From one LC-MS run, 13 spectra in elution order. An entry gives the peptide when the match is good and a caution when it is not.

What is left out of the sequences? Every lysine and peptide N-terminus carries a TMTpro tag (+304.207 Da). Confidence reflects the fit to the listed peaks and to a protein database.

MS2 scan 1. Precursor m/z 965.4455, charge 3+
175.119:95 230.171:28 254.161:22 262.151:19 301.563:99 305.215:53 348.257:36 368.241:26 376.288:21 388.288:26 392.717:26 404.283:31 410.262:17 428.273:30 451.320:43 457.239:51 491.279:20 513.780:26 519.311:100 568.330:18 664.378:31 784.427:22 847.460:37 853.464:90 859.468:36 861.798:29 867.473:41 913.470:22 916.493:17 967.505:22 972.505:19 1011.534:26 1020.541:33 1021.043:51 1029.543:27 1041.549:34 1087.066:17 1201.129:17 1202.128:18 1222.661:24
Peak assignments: y1 (175.119), y3 (428.273), b1 (404.283), b2 (519.311), b5 (784.427), b5++ (392.717), b6 (913.470), b6++ (457.239), b7++ (513.780), y3-H2O (410.262), y5-H3PO4 (568.330), a1 (376.288), cleaved tag (305.215)
Rank 1: VDHGAEIITQS[+79.9663]PSRS[+79.9663]SVAS[+79.9663]PRR - speculative, 20% or VDHGAEIITQS[+79.9663]PS[+79.9663]RSSVAS[+79.9663]PRR - speculative, 20% or VDHGAEIITQS[+79.9663]PSRSS[+79.9663]VAS[+79.9663]PRR - speculative, 15% or VDHGAEIIT[+79.9663]QS[+79.9663]PSRSSVAS[+79.9663]PRR - speculative, 10%
Localization is not certain.
Neutral mass: 2893.315 Da

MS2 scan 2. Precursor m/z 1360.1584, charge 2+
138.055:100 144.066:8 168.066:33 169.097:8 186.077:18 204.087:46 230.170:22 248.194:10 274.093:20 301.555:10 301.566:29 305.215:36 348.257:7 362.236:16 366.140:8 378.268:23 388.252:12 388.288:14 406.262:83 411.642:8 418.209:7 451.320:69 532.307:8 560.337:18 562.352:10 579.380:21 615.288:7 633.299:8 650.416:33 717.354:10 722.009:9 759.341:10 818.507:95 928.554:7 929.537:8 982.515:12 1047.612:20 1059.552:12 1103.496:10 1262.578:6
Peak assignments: y1 (451.320), y2 (579.380), y3 (650.416), y5 (818.507), y7 (1047.612), b1 (406.262), b3 (560.337), y2-NH3 (562.352), y6-NH3 (929.537), b10-H3PO4 (1262.578), a1 (378.268), internal PA (169.097), cleaved tag (305.215)
Rank 1: TPGPPS[+79.9663]SQGS[+79.9663]PVDTQPAAQK via the M+1 peak - tentative, 45% or TPGPPSS[+79.9663]QGS[+79.9663]PVDTQPAAQK via the M+1 peak - speculative, 35% or TPGPPS[+79.9663]S[+79.9663]QGSPVDTQPAAQK via the M+1 peak - speculative, 10%
Localization is not certain.
Neutral mass: 2718.302 Da (M+1 peak)

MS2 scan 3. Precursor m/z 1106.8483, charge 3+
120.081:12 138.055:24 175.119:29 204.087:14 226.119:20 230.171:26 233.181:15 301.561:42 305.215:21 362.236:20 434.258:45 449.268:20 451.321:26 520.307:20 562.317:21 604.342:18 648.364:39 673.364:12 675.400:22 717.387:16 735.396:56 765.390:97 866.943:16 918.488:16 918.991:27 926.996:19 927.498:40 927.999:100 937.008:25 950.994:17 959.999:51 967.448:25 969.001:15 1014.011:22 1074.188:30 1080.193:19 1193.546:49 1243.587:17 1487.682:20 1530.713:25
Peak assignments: y7 (765.390), y9 (967.448), y11 (1193.546), b1 (362.236), b2 (449.268), b3 (520.307), b4 (648.364), b5 (735.396), b14++ (866.943), y14-H3PO4 (1487.682), b5-H2O (717.387), b17-H3PO4++ (1014.011), immonium F (120.081), cleaved tag (305.215)
Rank 1: GSAQSPQETGEISRPQS[+79.9663]PESDRDIFGAS via the M+1 peak - good, 90%
Neutral mass: 3317.523 Da (M+1 peak)

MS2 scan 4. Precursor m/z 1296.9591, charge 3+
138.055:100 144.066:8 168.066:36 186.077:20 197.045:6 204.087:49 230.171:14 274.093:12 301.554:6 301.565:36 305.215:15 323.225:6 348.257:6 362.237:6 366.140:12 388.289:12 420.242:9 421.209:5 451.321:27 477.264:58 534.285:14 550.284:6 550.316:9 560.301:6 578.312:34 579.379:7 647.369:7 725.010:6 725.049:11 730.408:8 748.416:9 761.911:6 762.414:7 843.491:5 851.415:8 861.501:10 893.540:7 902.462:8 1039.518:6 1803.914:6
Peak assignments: y1 (451.321), y2 (579.379), y5 (893.540), y10++ (761.911), b1 (362.237), b2 (477.264), b3 (578.312), y13-H3PO4 (1803.914), y13-H3PO4++ (902.462), b3-H2O (560.301), a3 (550.316), internal PPPE (421.209), cleaved tag (305.215), y10++ iso1 (762.414)
Rank 1: GDTPPPETITDTNLETPS[+79.9663]DTERQDQSVQK via the M+1 peak - fair, 70% or GDTPPPETITDTNLET[+79.9663]PSDTERQDQSVQK via the M+1 peak - speculative, 5%
Localization is not certain.
Neutral mass: 3887.855 Da (M+1 peak)

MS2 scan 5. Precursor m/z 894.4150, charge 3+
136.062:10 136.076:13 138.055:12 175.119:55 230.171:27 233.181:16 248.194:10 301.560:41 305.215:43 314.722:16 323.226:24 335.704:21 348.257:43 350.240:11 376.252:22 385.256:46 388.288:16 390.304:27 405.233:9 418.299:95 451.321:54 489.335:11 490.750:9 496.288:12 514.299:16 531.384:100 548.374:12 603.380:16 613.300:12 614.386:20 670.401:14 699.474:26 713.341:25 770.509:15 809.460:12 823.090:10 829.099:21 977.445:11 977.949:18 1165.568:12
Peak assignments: y1 (175.119), y3 (385.256), y4 (514.299), y5 (670.401), y5++ (335.704), b1 (418.299), b2 (531.384), b4 (699.474), b5 (770.509), y4-H2O (496.288), a1 (390.304), cleaved tag (305.215)
Rank 1: LLPAAS[+79.9663]S[+79.9663]DAESGTGSSDREPIR via the M+1 peak - speculative, 15% or LLPAASS[+79.9663]DAESGTGS[+79.9663]SDREPIR via the M+1 peak - speculative, 10% or LLPAASS[+79.9663]DAESGTGSS[+79.9663]DREPIR via the M+1 peak - speculative, 10% or LLPAAS[+79.9663]SDAESGTGS[+79.9663]SDREPIR via the M+1 peak - speculative, 10%
Localization is not certain.
Neutral mass: 2680.223 Da (M+1 peak)

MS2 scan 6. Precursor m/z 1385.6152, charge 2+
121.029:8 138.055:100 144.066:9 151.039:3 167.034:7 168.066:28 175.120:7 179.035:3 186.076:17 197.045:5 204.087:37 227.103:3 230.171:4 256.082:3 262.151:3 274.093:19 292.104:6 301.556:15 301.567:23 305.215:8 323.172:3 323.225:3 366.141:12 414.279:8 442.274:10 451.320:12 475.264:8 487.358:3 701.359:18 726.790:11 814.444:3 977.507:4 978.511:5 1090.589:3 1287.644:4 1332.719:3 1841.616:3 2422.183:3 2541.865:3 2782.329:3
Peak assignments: y1 (175.120), y4 (475.264), y6 (701.359), y7 (814.444), y8 (977.507), y9 (1090.589), y11 (1332.719), b1 (442.274), a1 (414.279), cleaved tag (305.215), y8 iso1 (978.511)
Rank 1: HSS[+79.9663]ATESADS[+79.9663]IEIYIPEAQTR via the M+1 peak - speculative, 10% or HS[+79.9663]SATESADS[+79.9663]IEIYIPEAQTR via the M+1 peak - speculative, 10% or HSS[+79.9663]ATES[+79.9663]ADSIEIYIPEAQTR via the M+1 peak - speculative, 10% or HSSATES[+79.9663]ADS[+79.9663]IEIYIPEAQTR via the M+1 peak - speculative, 10%
Localization is not certain.
Neutral mass: 2769.216 Da (M+1 peak)

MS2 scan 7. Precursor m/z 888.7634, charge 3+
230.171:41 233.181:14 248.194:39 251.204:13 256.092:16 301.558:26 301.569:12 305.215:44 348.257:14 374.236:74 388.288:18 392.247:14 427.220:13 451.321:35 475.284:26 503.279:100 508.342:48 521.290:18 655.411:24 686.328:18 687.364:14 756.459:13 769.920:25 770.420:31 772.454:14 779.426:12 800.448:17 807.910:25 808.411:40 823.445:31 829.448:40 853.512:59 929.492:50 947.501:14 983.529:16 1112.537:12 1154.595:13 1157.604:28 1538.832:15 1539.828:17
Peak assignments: y1 (451.321), y2 (508.342), y3 (655.411), y4 (756.459), y5 (853.512), b1 (392.247), b2 (521.290), y11-H3PO4 (1538.832), y11-H3PO4++ (769.920), b2-H2O (503.279), b4-H3PO4 (687.364), b5-H3PO4 (800.448), b6-H3PO4 (929.492), cleaved tag (305.215), y11-H3PO4++ iso1 (770.420), y11-H3PO4 iso1 (1539.828)
Rank 1: SEPS[+79.9663]LEPESFRS[+79.9663]PTFGK via the M+1 peak - fair, 80% or SEPS[+79.9663]LEPES[+79.9663]FRSPTFGK via the M+1 peak - speculative, 15%
Localization is not certain.
Neutral mass: 2663.268 Da (M+1 peak)

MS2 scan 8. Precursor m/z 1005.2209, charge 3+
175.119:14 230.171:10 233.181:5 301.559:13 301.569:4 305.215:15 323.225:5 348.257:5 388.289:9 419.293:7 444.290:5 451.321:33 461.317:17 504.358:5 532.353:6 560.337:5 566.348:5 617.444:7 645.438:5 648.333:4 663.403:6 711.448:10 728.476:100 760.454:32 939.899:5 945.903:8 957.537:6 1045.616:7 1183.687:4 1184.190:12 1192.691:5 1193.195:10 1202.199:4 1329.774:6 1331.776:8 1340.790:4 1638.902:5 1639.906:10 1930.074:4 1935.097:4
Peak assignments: y1 (451.321), y2 (566.348), y3 (663.403), y4 (760.454), b1 (461.317), b2 (532.353), b3 (645.438), b3++ (323.225), b4-H3PO4 (728.476), a2 (504.358), a3 (617.444), cleaved tag (305.215)
Rank 1: RAIT[+79.9663]PPVAS[+79.9663]PVGRPLYLPPDK via the M+1 peak - tentative, 40% or RAIT[+79.9663]PPVASPVGRPLY[+79.9663]LPPDK via the M+1 peak - speculative, 35% or RAITPPVAS[+79.9663]PVGRPLY[+79.9663]LPPDK via the M+1 peak - speculative, 15%
Localization is not certain.
Neutral mass: 3012.641 Da (M+1 peak)

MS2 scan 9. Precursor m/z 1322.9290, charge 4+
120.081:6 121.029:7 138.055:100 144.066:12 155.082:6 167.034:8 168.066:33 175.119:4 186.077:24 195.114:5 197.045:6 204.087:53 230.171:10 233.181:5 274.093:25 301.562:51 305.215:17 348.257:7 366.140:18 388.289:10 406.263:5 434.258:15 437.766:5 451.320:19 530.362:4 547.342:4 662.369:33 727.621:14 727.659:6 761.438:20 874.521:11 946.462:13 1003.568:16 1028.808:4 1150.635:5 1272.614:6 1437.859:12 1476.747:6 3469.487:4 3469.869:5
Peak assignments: y1 (451.320), y7 (1437.859), b1 (434.258), b2 (547.342), b3 (662.369), b4 (761.438), b5 (874.521), b6 (1003.568), b7 (1150.635), b11-H2O (1476.747), a1 (406.263), immonium F (120.081), cleaved tag (305.215)
Rank 1: EIDVLEFGESAPAASKENSAAPS[+79.9663]PGRPQSAS[+79.9663]PAKEEQK via the M+2 peak - speculative, 15% or EIDVLEFGES[+79.9663]APAASKENSAAPSPGRPQSAS[+79.9663]PAKEEQK via the M+2 peak - speculative, 10% or EIDVLEFGESAPAAS[+79.9663]KENSAAPSPGRPQSAS[+79.9663]PAKEEQK via the M+2 peak - speculative, 5% or EIDVLEFGESAPAASKENS[+79.9663]AAPSPGRPQSAS[+79.9663]PAKEEQK via the M+2 peak - speculative, 5%
Localization is not certain.
Neutral mass: 5287.687 Da (M+2 peak)

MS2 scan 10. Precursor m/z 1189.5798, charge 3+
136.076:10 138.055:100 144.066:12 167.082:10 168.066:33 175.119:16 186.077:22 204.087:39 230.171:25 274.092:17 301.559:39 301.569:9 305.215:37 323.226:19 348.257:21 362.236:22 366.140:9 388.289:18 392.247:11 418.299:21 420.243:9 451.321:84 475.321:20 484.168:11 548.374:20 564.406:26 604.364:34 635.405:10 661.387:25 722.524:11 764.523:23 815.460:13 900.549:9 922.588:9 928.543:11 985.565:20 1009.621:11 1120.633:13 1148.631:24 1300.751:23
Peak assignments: y1 (451.321), y2 (564.406), y4 (764.523), y6 (922.588), y7 (1009.621), y10 (1300.751), b1 (362.236), b2 (475.321), b3 (604.364), b4 (661.387), b6 (815.460), b7 (928.543), b8 (985.565), a7 (900.549), immonium Y (136.076), cleaved tag (305.215)
Rank 1: GLQ[+0.9840]GPGLGY[+79.9663]PT[+79.9663]SSTEDLQPGHSSASLIK - good, 90%
Neutral mass: 3565.718 Da

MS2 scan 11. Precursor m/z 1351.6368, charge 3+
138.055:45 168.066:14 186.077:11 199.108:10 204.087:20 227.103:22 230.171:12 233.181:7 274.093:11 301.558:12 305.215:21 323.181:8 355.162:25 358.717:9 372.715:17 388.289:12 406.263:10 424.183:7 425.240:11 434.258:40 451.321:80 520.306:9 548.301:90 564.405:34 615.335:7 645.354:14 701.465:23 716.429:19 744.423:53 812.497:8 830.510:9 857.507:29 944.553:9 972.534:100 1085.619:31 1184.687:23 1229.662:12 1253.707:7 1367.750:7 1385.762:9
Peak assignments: y1 (451.321), y2 (564.405), y3 (701.465), y4 (830.510), y5 (944.553), b1 (434.258), b2 (548.301), b3 (645.354), b4 (744.423), b5 (857.507), b6 (972.534), b7 (1085.619), b8 (1184.687), b10 (1385.762), y4-H2O (812.497), b9-H2O (1253.707), b10-H2O (1367.750), a1 (406.263), a2 (520.306), a4 (716.429), internal PE-CO (199.108), internal PE (227.103), internal PEQ (355.162), internal PVLD (425.240), cleaved tag (305.215)
Rank 1: ENPVLDIVSNPEQS[+79.9663]AVEQGDS[+79.9663]NSSFNEHLK via the M+1 peak - speculative, 15% or ENPVLDIVSNPEQSAVEQGDS[+79.9663]NSS[+79.9663]FNEHLK via the M+1 peak - speculative, 15% or ENPVLDIVSNPEQSAVEQGDS[+79.9663]NS[+79.9663]SFNEHLK via the M+1 peak - speculative, 15% or ENPVLDIVSNPEQS[+79.9663]AVEQGDSNS[+79.9663]SFNEHLK via the M+1 peak - speculative, 15%
Localization is not certain.
Neutral mass: 4051.889 Da (M+1 peak)

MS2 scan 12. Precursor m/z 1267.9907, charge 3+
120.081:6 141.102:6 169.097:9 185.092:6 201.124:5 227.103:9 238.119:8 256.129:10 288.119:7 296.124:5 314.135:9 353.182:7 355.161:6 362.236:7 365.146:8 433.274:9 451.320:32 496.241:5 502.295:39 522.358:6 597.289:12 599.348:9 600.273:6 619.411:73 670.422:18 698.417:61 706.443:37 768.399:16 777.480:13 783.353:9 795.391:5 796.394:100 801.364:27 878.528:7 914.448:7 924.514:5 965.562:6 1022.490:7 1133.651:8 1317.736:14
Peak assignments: y1 (451.320), y2 (522.358), y3 (619.411), y4 (706.443), y5 (777.480), y6 (878.528), y7 (965.562), y9 (1133.651), y11 (1317.736), b1 (362.236), b2 (433.274), b3 (600.273), b5 (796.394), b7 (1022.490), b3-H3PO4 (502.295), b4-H3PO4 (599.348), b5-H3PO4 (698.417), b7-H3PO4 (924.514), a5 (768.399), internal AP-CO (141.102), internal AP (169.097), internal PS (185.092), internal SL (201.124), internal PE (227.103), internal APS-H2O (238.119), internal APS (256.129), internal TAD (288.119), internal PES-H2O (296.124), internal PES (314.135), internal APSP (353.182), internal PVPESS (597.289), immonium F (120.081)
Rank 1: GAS[+79.9663]PVPESSLTADLLSVDAFAAPSPASTASPAK via the M+1 peak - good, 90%
Neutral mass: 3800.950 Da (M+1 peak)

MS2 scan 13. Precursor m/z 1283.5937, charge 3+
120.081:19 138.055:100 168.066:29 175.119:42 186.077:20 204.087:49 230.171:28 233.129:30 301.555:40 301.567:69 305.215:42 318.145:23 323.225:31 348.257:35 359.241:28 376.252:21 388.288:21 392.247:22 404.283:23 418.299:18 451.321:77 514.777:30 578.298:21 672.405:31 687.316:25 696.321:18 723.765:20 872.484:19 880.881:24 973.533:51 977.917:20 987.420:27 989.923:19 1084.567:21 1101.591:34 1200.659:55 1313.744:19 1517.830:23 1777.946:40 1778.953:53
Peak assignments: y1 (175.119), y3 (359.241), y6 (672.405), y8 (872.484), y9 (973.533), y10 (1101.591), y11 (1200.659), y12 (1313.744), y14 (1517.830), y16 (1777.946), b1 (392.247), y10-NH3 (1084.567), b7-H3PO4++ (514.777), b10-H3PO4++ (687.316), b13-H3PO4++ (880.881), internal PYG (318.145), internal PYGFI (578.298), immonium F (120.081), cleaved tag (305.215), y16 iso1 (1778.953)
Rank 1: SQGPRDT[+79.9663]DDDEEEPDPYGFIVQTAEIAEIAR via the M+1 peak - good, 85% or S[+79.9663]QGPRDTDDDEEEPDPYGFIVQTAEIAEIAR via the M+1 peak - speculative, 5%
Localization is not certain.
Neutral mass: 3847.759 Da (M+1 peak)

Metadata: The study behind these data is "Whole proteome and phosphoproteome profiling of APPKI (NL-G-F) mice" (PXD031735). Species of origin: Mus musculus. Brain proteome and phosphoproteome of APP knock-in (NL-G-F) mice were profiled with TMT labelling and compared with wild type controls to understand molecular changes in amyloid pathology. Recorded for this sample: material: brain. Proteins were proteolysed with trypsin. The mass spectrometer used was Q Exactive HF, with HCD as the fragmentation method.